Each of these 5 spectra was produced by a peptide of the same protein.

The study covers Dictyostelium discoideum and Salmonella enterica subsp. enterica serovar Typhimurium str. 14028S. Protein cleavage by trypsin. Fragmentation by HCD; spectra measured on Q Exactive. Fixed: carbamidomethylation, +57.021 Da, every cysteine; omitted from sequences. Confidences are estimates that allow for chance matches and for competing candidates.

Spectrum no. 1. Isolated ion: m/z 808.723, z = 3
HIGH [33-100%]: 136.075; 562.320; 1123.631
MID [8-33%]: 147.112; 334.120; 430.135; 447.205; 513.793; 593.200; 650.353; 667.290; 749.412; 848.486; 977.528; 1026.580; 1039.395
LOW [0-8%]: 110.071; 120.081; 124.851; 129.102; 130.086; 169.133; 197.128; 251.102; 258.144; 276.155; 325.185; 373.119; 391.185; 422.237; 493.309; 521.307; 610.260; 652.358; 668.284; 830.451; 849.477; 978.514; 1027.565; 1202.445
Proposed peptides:
- WM(ox)IYGPCDYVPPVQVEVVEK, 98%
Annotated peaks:
  562.320 y10²⁺
  1123.631 y10
  136.075 immonium Y
  1039.395 b8
  447.205 b3
  1026.580 y9
  334.120 b2
  147.112 y1
  430.135 int(GPCD)
  650.353 int(PPVQVE)
  667.290 b5
  513.793 y9²⁺
  258.144 y2-H2O
  373.119 int(PCD)
  610.260 b4
  129.102 y1-H2O
  422.237 int(PPVQ)
  130.086 y1-NH3
  1202.445 b9
  276.155 y2
  830.451 y7
  169.133 int(VP-CO)
  521.307 int(PPVQV)
  325.185 int(PVQ)
  197.128 int(VP)

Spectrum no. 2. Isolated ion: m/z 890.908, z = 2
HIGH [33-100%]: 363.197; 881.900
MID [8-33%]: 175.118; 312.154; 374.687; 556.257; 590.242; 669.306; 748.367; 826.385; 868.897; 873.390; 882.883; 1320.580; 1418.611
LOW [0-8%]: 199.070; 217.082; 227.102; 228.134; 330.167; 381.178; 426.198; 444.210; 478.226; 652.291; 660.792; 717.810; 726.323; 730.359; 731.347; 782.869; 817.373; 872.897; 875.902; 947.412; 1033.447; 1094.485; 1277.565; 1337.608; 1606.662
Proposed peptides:
- ESLNPEFTDNRDSTR, 99%
Annotated peaks:
  881.900 precursor-H2O²⁺
  363.197 y3
  669.306 y11²⁺
  826.385 y14²⁺
  748.367 y6
  1418.611 b12
  1320.580 y11-NH3
  175.118 y1
  556.257 y9²⁺
  590.242 int(PEFTD)
  312.154 b3-H2O
  726.323 y12²⁺
  782.869 y13²⁺
  947.412 y8-NH3
  660.792 y11-NH3²⁺
  444.210 b4
  731.347 y6-NH3
  717.810 y12-NH3²⁺
  228.134 int(LN)
  1094.485 y9-NH3
  227.102 int(PE)
  217.082 b2
  478.226 y4
  1033.447 b9
  1337.608 y11
  199.070 b2-H2O
  730.359 y6-H2O
  652.291 b11²⁺
  330.167 b3
  426.198 b4-H2O
  817.373 b7

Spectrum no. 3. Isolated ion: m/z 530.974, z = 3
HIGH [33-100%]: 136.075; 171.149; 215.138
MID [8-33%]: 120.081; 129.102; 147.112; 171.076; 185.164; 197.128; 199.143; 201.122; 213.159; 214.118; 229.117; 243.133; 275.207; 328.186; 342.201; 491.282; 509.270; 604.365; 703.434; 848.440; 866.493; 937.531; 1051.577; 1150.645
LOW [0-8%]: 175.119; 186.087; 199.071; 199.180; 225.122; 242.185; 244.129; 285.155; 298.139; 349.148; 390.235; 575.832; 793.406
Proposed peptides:
- VVEIVNAYVLTDKK, 99%
Annotated peaks:
  171.149 a2
  215.138 int(LT)
  136.075 immonium Y
  199.143 b2
  604.365 y5
  129.102 y1-H2O
  243.133 int(EI)
  275.207 y2
  185.164 int(IV-CO)
  866.493 y7
  1051.577 y9
  703.434 y6
  229.117 int(VE)
  491.282 y4
  937.531 y8
  197.128 int(LT-H2O)
  1150.645 y10
  214.118 int(VN)
  328.186 b3
  213.159 int(IV)
  147.112 y1
  342.201 int(VEI)
  201.122 int(VE-CO)
  390.235 y3
  244.129 int(DK)
  285.155 int(VNA)
  186.087 int(NA)
  575.832 y10²⁺
  225.122 int(EI-H2O)
  349.148 int(NAY)

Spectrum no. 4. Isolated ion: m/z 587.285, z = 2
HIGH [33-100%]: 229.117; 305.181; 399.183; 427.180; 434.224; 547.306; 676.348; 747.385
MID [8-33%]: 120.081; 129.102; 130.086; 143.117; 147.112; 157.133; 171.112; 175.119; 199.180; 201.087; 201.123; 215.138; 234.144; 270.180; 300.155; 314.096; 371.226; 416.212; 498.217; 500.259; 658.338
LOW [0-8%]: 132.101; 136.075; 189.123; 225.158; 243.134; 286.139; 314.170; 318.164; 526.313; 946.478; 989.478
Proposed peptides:
- (pyro)-QSDLAEIEASK, 99%
Annotated peaks:
  747.385 y7
  676.348 y6
  547.306 y5
  427.180 b4
  399.183 a4
  305.181 y3
  229.117 int(DL)
  434.224 y4
  498.217 b5
  201.123 int(DL-CO)
  234.144 y2
  300.155 int(DLA)
  129.102 y1-H2O
  314.096 b3
  147.112 y1
  130.086 y1-NH3
  215.138 int(EI-CO)
  201.087 int(AE)
  416.212 y4-H2O
  658.338 y6-H2O
  314.170 int(LAE)
  243.134 int(EI)

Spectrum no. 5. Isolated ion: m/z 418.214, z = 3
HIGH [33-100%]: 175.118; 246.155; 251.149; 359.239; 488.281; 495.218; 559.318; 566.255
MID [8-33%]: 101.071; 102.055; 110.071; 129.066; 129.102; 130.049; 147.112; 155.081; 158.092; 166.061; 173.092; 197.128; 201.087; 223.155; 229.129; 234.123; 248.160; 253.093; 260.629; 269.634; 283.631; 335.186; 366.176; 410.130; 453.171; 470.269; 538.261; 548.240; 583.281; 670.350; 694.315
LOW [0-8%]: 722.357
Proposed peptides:
- IHDEAQAELAR, 99%
Annotated peaks:
  559.318 y5
  359.239 y3
  488.281 y4
  175.118 y1
  566.255 b5
  246.155 y2
  251.149 b2
  495.218 b4
  101.071 immonium Q
  102.055 immonium E
  110.071 immonium H
  470.269 y4-H2O
  366.176 b3
  670.350 y6-NH3
  694.315 b6
  453.171 int(HDEA)
  229.129 y2-NH3
  201.087 int(EA)
  253.093 int(HD)
  158.092 y1-NH3
  538.261 a5
  223.155 a2
  548.240 b5-H2O
  173.092 int(EA-CO)
  335.186 y6-H2O²⁺
  283.631 b5²⁺

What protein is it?
Major vault protein alpha (mvpA, P34118, Dictyostelium discoideum).

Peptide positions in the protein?
VVEIVNAYVLTDKK (211-224), WMIYGPCDYVPPVQVEVVEK (354-373), ESLNPEFTDNRDSTR (427-441), IHDEAQAELAR (667-677), QSDLAEIEASK (758-768).

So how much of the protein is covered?
71 of 843 residues (8%).